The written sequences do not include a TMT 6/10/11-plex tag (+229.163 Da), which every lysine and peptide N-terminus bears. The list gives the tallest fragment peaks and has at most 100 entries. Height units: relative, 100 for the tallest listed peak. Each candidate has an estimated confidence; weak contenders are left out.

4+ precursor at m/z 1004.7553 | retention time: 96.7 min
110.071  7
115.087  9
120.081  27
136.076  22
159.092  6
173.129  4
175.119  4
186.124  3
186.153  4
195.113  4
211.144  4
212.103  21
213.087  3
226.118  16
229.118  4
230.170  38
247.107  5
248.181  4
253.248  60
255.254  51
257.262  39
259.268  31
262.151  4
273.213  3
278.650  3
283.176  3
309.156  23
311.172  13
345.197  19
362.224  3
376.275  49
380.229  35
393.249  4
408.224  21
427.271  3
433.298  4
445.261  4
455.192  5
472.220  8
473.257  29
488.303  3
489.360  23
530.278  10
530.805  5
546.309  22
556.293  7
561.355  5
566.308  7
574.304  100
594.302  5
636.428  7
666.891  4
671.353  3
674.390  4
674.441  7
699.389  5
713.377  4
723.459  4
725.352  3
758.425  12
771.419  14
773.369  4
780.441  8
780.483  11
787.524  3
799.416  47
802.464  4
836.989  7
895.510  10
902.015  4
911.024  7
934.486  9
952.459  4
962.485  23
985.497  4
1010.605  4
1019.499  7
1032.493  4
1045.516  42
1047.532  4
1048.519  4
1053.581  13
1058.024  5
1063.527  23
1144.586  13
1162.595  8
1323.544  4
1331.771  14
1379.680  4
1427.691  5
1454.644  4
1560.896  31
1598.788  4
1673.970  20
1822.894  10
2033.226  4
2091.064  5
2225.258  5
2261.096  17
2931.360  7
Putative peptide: DQTPQYTVPPNVWFGSFPTSDFTVSADGSFLK, carrying a sodium ion in place of a proton (+21.982 Da) at an undetermined site, fairly high, 90%
Protein match: DUF985 domain-containing protein (KIW84_040664, A0A9D4X603)
Neutral mass: 4014.992 Da
Ion assignments:
imm(F)	120.081
imm(Y)	136.076
imm(W)	159.092
int(PP)	195.113
int(PN)	212.103
int(PQ)	226.118
cleaved tag	230.170
int(PPN)	309.156
int(PNV)	311.172
b1	345.197
y1	376.275
int(VPPN)	408.224
a2	445.261
b2	473.257
y2	489.360
a3	546.309
b3-H2O	556.293
b3	574.304
int(PPNVW)	594.302
y3	636.428
b4	671.353
y4	723.459
a5	771.419
y5	780.483
b5	799.416
y6	895.510
a6	934.486
b6	962.485
y16²⁺	985.497
b7-H2O	1045.516
y18-H2O²⁺	1048.519
y8	1053.581
b7	1063.527
b8-H2O	1144.586
b8	1162.595
y24²⁺	1427.691
y15	1822.894
y19	2261.096

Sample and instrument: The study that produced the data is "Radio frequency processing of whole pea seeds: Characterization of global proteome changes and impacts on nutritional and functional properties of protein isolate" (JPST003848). This one is from Lathyrus oleraceus subsp. oleraceus. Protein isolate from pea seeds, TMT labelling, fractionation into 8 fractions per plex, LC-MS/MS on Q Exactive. Recorded for this sample: material: seed protein isolate. Digestion enzyme: trypsin. The experiment used Q Exactive as its mass spectrometer.